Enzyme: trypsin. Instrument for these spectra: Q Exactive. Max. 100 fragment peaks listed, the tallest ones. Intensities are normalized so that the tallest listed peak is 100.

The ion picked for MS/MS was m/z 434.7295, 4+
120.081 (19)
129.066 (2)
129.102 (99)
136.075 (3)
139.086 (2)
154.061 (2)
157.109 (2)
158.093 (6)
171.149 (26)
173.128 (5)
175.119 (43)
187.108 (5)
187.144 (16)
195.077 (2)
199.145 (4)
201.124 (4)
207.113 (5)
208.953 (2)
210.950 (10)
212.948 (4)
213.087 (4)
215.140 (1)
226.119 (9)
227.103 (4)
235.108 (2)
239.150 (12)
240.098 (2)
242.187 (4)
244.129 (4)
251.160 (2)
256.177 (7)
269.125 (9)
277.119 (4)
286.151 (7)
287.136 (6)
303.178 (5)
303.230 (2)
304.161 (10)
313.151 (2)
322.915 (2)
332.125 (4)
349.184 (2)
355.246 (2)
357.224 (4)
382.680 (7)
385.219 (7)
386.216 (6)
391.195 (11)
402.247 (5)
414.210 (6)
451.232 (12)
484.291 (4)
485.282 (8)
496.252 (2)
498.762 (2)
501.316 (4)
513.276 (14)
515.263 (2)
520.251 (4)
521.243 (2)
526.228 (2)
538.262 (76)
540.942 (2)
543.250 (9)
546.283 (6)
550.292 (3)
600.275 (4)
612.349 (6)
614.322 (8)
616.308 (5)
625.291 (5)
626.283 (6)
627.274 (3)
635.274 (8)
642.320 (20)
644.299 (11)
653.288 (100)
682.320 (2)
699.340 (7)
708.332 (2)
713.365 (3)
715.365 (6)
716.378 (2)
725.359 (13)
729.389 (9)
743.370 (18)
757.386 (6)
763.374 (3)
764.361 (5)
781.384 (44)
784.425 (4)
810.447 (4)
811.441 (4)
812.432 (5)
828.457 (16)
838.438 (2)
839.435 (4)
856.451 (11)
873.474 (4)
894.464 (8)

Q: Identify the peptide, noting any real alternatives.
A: VVREQETLKDSFER
Posterior probability: 99%

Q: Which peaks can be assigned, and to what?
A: {"175.119": "y1+", "304.161": "y2+", "451.232": "y3+", "226.119": "y3++", "538.262": "y4+", "653.288": "y5+", "781.384": "y6+", "391.195": "y6++", "894.464": "y7+", "546.283": "y13+++", "199.145": "b2+", "355.246": "b3+", "484.291": "b4+", "612.349": "b5+", "157.109": "y1-H2O+", "158.093": "y1-NH3+", "286.151": "y2-H2O+", "287.136": "y2-NH3+", "520.251": "y4-H2O+", "521.243": "y4-NH3+", "635.274": "y5-H2O+", "763.374": "y6-H2O+", "764.361": "y6-NH3+", "382.680": "y6-NH3++", "682.320": "y11-H2O++", "171.149": "a2+", "187.144": "int TL-CO", "207.113": "int SF-CO", "215.140": "int TL", "235.108": "int SF", "242.187": "int LK", "244.129": "int KD", "256.177": "int VR", "277.119": "int FE", "385.219": "int VRE", "414.210": "int REQ", "513.276": "int VREQ", "543.250": "int REQE", "120.081": "F immonium"}

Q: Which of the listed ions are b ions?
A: b2, b3, b4 and b5.